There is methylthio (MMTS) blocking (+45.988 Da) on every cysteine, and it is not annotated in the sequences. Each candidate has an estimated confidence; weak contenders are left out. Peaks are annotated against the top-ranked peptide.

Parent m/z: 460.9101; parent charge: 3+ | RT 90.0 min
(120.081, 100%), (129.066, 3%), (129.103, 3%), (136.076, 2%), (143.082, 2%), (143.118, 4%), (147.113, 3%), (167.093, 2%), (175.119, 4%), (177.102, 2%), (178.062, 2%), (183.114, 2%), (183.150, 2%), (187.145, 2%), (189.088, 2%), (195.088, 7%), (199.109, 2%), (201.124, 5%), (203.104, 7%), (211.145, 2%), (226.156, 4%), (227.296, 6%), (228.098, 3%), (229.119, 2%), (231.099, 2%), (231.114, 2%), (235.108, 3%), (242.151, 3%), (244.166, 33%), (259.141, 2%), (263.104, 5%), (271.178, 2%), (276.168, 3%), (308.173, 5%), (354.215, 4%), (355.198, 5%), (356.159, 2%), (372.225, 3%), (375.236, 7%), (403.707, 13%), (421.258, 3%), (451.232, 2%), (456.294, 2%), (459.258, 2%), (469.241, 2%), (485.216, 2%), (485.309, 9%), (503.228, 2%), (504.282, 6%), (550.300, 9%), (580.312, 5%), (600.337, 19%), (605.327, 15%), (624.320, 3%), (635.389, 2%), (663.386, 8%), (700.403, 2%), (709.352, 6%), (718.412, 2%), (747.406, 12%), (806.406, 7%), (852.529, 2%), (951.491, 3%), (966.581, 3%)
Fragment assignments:
120.081  Imm-F
129.066  b2
129.103  y1-H2O
147.113  y1
183.114  int IS-H2O
189.088  int ST
201.124  int IS
226.156  y2-H2O
229.119  int DL
235.108  int FD-CO
242.151  b3
244.166  y2
263.104  int FD
354.215  y3-H2O
355.198  y3-NH3
372.225  y3
469.241  b6-H2O
485.309  y4
600.337  y5
747.406  y6
951.491  y8
Ranking:
* AGISTGFFDLQPK (confidence 0.99)
PTMs: none | Chemical formula: C64H97N15O19 | Calculated monoisotopic mass: 1379.7085 Da | Error: -0.0 ppm | Intensity explained: 57% | Bonds covered: 9 of 12 | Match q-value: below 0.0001 | Measured neutral mass: 1379.708 Da | Residues whose order the peaks leave open: A1-G2, S4-T5, G6-F7

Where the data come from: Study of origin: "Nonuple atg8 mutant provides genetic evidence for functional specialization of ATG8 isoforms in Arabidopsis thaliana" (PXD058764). The sample is from Arabidopsis thaliana. Sample conditions: strain: Col-0; material: seedlings, 7-day-old; extract: streptavidin pull-down of biotinylated proteins, on-bead trypsin digest. Proteins were cut into peptides with trypsin. Acquisition details: instrument Orbitrap Exploris 480, fragmentation HCD.